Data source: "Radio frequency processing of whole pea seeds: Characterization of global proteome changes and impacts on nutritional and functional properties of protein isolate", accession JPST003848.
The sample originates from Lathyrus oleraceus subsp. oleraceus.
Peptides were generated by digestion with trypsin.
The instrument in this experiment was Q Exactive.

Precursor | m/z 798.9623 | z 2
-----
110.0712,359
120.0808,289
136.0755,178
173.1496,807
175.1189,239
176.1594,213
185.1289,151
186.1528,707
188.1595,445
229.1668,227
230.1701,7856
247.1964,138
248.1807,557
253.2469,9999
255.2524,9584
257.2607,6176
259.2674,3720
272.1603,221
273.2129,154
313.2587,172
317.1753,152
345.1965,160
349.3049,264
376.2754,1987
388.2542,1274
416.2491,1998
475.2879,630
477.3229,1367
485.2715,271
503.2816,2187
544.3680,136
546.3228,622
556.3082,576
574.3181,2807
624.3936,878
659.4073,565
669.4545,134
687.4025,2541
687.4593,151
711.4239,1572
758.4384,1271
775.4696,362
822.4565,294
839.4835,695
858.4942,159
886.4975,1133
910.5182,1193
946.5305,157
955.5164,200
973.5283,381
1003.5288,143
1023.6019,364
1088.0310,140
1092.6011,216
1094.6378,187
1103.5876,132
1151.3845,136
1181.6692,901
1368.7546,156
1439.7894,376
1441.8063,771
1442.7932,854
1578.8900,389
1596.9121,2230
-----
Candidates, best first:
* (+229.16)-WSALAQSFTK(+229.16) 0.99
Formula: C69[13C]8H119N15[15N]2O19; Theoretical neutral mass: 1595.9077 Da; Precursor error: +1.5 ppm; Bond coverage: 9 of 9; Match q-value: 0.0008; Species: Pisum sativum; Specificity: one end was not made by the enzyme
Explained peaks: 230.17 (tag ion); 574.32 (b3); 687.40 (b4); 1596.91 (precursor); 503.28 (b2); 416.25 (b1); 376.28 (y1); 711.42 (y4); 477.32 (y2); 388.25 (a1); 758.44 (b5); 910.52 (y6); 886.50 (b6); 1181.67 (y9); 624.39 (y3); 839.48 (y5); 475.29 (a2); 546.32 (a3); 556.31 (b3-H2O); 659.41 (a4); 973.53 (b7); 1023.60 (y7); 822.46 (y5-NH3); 120.08 (imm(F)); 485.27 (b2-H2O); 272.16 (internal-SAL); 955.52 (b7-H2O); 1094.64 (y8)